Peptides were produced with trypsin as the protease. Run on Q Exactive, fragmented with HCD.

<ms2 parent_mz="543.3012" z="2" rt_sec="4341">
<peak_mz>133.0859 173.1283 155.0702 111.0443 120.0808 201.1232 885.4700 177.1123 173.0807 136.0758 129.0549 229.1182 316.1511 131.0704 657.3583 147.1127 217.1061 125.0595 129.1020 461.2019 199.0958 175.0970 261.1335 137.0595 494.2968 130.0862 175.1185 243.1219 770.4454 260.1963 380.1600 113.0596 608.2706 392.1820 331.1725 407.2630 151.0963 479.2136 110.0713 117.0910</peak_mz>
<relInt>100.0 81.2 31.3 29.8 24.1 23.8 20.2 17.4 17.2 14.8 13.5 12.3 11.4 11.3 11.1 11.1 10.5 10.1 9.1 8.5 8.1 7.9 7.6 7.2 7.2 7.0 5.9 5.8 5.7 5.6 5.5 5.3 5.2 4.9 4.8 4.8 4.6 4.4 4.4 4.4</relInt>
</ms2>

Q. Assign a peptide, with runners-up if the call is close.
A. SLDIYSFIK
Estimated confidence: 99%

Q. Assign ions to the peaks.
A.
120.0808 → immonium F
129.1020 → y(1)-H2O
130.0862 → y(1)-NH3
136.0758 → immonium Y
147.1127 → y(1)
173.1283 → a(2)
201.1232 → b(2)
260.1963 → y(2)
316.1511 → b(3)
392.1820 → int DIY
407.2630 → y(3)
479.2136 → int DIYS
494.2968 → y(4)
657.3583 → y(5)
770.4454 → y(6)
885.4700 → y(7)

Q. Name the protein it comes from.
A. Translation initiation factor eIF2B subunit gamma (EIF2B3, Q9NR50), residues 260 to 268.

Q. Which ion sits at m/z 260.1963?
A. Ion: y(2). m/z: 260.1963. Corresponds to the last 2 residues (IK), charge 1+.

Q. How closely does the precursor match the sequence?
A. The error is +6.8 ppm relative to the theoretical m/z of 543.2975.

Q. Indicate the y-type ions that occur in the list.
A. y1, y2, y3, y4, y5, y6 and y7.